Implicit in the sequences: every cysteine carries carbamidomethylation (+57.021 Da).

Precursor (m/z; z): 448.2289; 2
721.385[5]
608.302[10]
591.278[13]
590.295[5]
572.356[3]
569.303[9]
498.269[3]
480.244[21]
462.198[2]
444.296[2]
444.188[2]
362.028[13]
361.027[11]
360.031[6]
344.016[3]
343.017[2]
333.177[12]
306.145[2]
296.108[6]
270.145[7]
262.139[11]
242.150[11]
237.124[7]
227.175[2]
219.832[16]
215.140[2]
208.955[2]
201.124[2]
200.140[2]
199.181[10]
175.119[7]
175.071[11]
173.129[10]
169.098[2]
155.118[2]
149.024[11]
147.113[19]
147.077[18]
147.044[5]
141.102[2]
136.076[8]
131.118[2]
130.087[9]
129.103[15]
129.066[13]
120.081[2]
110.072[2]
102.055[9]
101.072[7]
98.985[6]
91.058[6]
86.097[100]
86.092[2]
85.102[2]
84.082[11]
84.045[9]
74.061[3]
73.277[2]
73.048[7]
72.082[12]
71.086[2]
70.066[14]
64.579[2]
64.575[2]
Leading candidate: SSIQFADK
Match confidence: very high, 99%
PTMs: none | Calculated mass: 894.4447 Da | Mass error: -1.6 ppm | Bonds covered: 6 of 7 | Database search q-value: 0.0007 | Protein: Glutamyl-tRNA(Gln) amidotransferase subunit C, mitochondrial (GatC, Q86BL4) | Position in protein: 81-88
Matched peaks:
147.113  y1
262.139  y2
333.177  y3
480.244  y4
608.302  y5
721.385  y6
175.071  b2
129.103  y1-H2O
130.087  y1-NH3
590.295  y5-H2O
591.278  y5-NH3
270.145  b3-H2O
147.077  a2
173.129  int(SI-CO)
201.124  int(SI)
242.150  int(IQ)
462.198  int(QFAD)
84.045  immonium Q-NH3
84.082  immonium K-NH3
86.097  immonium L/I
101.072  immonium Q
120.081  immonium F

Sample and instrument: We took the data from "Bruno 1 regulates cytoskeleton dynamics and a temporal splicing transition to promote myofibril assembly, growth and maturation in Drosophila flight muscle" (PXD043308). This sample is of Drosophila melanogaster origin. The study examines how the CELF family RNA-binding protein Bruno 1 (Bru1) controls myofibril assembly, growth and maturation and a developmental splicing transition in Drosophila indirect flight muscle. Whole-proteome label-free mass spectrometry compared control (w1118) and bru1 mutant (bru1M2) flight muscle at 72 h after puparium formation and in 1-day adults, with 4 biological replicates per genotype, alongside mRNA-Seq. The sample: material: flight muscle. The enzyme used for digestion was trypsin. Tandem mass spectra were obtained on Q Exactive HF by means of HCD fragmentation.